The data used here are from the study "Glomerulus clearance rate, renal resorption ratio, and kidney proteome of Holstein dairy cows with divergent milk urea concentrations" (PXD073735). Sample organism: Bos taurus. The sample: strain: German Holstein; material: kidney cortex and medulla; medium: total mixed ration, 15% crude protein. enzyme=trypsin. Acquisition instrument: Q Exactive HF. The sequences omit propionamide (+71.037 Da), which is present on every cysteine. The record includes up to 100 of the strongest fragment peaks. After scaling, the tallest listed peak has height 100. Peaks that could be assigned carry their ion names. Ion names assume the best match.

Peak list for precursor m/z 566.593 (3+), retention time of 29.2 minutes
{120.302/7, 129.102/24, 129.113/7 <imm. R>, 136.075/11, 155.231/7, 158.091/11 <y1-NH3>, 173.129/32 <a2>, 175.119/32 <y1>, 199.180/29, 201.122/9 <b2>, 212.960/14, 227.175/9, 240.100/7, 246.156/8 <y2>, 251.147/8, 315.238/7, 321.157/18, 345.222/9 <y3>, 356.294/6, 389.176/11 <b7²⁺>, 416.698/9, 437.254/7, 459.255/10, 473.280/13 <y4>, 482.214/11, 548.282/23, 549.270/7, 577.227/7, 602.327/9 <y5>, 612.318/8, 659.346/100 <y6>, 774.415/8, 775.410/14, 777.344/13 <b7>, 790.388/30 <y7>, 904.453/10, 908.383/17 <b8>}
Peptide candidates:
- SLKEGDM(+15.99)MMGEQVAR (prob. 98%)
Modifications: oxidation on M7
Chemical formula: C67H116N20O25S3
Monoisotopic mass: 1696.7583 Da
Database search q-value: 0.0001
Protein match: Prostaglandin reductase 1 (PTGR1, Q3SZJ4)
Protein positions: 56-70
Taxon: Bos taurus